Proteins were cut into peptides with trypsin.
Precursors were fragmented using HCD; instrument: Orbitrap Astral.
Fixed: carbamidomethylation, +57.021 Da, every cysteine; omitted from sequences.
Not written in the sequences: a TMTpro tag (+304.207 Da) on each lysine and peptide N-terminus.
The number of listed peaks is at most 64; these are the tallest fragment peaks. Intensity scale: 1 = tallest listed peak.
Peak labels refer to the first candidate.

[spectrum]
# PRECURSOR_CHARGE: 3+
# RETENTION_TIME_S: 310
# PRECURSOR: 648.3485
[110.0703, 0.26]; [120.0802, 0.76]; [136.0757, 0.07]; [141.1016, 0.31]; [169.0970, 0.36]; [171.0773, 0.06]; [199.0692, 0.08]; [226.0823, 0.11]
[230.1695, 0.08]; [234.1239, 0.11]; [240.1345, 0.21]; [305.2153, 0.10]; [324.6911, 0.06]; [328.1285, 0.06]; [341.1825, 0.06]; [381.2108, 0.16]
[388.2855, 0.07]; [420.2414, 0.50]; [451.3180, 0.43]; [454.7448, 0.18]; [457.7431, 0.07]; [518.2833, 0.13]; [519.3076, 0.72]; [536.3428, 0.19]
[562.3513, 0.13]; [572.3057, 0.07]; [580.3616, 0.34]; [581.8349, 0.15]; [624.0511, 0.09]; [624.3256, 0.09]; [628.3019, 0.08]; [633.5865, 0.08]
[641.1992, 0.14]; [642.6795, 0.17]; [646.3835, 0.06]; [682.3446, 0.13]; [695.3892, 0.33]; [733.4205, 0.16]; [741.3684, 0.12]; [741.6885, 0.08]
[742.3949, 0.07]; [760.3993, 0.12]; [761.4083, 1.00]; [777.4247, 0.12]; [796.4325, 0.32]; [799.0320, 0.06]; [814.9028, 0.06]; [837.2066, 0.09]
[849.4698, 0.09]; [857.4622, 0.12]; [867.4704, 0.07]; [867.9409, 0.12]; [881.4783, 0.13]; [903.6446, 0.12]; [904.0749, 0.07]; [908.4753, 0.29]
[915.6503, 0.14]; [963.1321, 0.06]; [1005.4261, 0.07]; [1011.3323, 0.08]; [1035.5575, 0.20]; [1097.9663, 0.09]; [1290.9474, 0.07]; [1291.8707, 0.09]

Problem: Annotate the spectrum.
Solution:
m/z 451.32: y1
m/z 580.36: y2
m/z 695.39: y3
m/z 796.43: y4
m/z 867.47: y5
m/z 1035.56: y7
m/z 518.28: y7^2+
m/z 420.24: b1
m/z 519.31: b2
m/z 761.41: b4
m/z 908.48: b5
m/z 562.35: y2-H2O
m/z 141.10: internal-PA-CO
m/z 169.10: internal-PA
m/z 240.13: internal-PAA
m/z 341.18: internal-PAAT
m/z 120.08: F immonium
m/z 305.22: whole tag

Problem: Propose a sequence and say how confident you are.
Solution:
* DVQNFPAATDEK - 99%

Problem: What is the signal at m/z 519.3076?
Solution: m/z 519.3076 is b2: the first 2 residues (DV), charge 1+.